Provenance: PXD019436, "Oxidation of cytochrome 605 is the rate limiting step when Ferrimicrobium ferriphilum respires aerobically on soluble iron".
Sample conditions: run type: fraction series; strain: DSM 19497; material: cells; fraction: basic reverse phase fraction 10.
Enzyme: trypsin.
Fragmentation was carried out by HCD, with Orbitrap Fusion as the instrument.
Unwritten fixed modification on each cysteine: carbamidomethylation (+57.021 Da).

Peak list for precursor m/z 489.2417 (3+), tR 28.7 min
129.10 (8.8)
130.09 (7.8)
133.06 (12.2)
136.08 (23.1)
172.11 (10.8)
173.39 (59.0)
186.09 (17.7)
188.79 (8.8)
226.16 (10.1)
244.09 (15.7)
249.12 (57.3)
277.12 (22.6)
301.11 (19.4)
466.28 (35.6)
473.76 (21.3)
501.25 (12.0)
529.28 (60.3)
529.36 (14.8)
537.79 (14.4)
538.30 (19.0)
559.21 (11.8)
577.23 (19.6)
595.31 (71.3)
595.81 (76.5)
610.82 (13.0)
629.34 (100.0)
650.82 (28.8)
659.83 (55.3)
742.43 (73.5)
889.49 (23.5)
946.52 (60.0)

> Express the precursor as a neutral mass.
1464.703 Da = 3 × (m/z − 1.00728).

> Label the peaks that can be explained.
466.28 = y(3), 629.34 = y(4), 742.43 = y(5), 889.49 = y(6), 946.52 = y(7), 473.76 = y(7)++, 537.79 = y(8)++, 595.31 = y(9)++, 659.83 = y(10)++, 277.12 = b(2), 577.23 = b(5), 129.10 = y(1)-H2O, 130.09 = y(1)-NH3, 529.28 = y(8)-NH3++, 650.82 = y(10)-H2O++, 559.21 = b(5)-H2O, 249.12 = a(2), 244.09 = internal-DQ, 301.11 = internal-DQG, 136.08 = Y immonium, 538.30 = y(8)++ M+1, 595.81 = y(9)++ M+1

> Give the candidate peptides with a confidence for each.
FEDQGFLYYRK
Chance of being right: 0.99